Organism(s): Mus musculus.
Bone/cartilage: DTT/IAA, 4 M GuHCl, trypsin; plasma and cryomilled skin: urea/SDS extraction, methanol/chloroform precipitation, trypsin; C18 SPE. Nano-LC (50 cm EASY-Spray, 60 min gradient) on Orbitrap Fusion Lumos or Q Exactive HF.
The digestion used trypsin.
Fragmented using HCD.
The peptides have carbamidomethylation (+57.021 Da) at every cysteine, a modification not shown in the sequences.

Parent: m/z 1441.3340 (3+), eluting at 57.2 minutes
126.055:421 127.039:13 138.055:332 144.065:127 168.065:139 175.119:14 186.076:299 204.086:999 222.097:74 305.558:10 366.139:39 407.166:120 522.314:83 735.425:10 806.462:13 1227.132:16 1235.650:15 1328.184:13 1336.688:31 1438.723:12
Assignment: no confident match